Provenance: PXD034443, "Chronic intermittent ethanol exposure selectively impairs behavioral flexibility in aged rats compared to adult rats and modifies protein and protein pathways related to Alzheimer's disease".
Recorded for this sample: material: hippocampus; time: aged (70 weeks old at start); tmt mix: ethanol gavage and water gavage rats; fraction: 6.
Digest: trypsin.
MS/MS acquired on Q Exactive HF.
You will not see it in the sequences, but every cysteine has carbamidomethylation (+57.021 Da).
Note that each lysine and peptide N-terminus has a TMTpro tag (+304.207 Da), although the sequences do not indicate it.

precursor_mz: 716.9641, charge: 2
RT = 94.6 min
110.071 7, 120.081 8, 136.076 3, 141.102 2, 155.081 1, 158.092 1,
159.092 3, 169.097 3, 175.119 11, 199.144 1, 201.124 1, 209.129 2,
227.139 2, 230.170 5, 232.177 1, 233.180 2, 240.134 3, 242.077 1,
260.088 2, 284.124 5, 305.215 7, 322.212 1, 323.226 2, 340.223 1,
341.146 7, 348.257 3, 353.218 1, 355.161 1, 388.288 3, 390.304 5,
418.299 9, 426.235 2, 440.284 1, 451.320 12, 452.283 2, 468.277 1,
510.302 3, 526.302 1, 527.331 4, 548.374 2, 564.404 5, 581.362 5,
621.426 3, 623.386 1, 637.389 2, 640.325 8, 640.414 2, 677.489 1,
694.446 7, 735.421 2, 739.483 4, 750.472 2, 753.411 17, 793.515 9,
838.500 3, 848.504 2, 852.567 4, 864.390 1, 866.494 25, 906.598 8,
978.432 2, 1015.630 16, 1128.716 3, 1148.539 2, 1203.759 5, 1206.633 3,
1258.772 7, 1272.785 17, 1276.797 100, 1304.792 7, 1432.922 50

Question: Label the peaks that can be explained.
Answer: 136.076 (Imm-Y); 158.092 (y1-17); 175.119 (y1); 240.134 (internal-PAA); 305.215 (cleaved tag); 353.218 (internal-LPAA); 390.304 (a1); 418.299 (b1); 510.302 (y5-17); 527.331 (y5); 581.362 (b2); 623.386 (y6-17); 640.414 (y6); 694.446 (b3); 739.483 (y7); 793.515 (b4); 852.567 (y8); 906.598 (b5); 1015.630 (y9); 1432.922 (precursor)

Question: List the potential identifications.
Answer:
  IYLVLPAALR (confident)

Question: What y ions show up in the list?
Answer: y1, y5, y6, y7, y8 and y9.

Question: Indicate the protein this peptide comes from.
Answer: Solute carrier organic anion transporter family member 1A5 (Slco1a5, O88397), residues 600 to 609; the same sequence is also encoded elsewhere (other genes: 1).